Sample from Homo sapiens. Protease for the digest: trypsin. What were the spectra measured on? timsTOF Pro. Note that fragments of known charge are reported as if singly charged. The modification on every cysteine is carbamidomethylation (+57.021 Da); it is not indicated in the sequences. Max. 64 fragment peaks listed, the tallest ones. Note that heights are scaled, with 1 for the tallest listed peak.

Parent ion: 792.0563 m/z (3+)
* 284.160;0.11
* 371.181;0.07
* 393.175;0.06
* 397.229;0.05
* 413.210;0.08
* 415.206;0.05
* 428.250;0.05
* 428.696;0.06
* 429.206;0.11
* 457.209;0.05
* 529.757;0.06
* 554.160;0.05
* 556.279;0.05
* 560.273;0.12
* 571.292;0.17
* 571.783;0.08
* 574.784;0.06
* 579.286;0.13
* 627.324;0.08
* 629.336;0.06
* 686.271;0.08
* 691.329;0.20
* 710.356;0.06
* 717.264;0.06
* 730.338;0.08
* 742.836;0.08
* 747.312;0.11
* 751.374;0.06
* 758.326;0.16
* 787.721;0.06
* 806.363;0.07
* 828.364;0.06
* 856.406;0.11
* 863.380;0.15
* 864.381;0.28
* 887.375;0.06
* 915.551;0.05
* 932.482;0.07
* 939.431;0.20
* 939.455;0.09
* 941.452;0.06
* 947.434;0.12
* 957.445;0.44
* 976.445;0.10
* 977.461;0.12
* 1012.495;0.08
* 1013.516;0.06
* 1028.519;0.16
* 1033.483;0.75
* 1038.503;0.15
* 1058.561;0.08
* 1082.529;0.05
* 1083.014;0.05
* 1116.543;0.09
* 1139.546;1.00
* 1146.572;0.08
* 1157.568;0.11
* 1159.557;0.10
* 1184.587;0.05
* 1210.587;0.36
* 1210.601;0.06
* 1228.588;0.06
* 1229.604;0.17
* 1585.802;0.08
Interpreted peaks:
413.210: y3 +HEK
560.273: y4 +F
691.329: y5 +M
806.363: y6 +D
863.380: y7 +G
976.445: y8 +I
1033.483: y9 +G
1146.572: y10 +I
1082.529: y19(2+)
371.181: b3 +[+26.0157]-ALC
856.406: b7
428.696: b7(2+)
957.445: b8 +T
1157.568: b10 +VT
579.286: b10(2+)
1228.588: b11 +A
751.374: y14-17(2+)
939.431: b8-18
1038.503: b9-18
1139.546: b10-18
1210.587: b11-18
Interpretation: [+26.0157]-ALCDRDVTVTAIGIGDMFHEK (prob. 85%); alternatively anything else (prob. 15%)
Calculated mass: 2373.1457 Da
Mass error: +0.6 ppm
Backbone bonds with an ion: 13 of 20
Protein match: Collagen alpha-2(VI) chain (COL6A2, P12110)
Position in protein: 746-766
Organism: Homo sapiens
Precursor neutral mass: 2373.147 Da
Order not fixed by the main ion series: A1-L2, D4-V7, V9-T10, H19-K21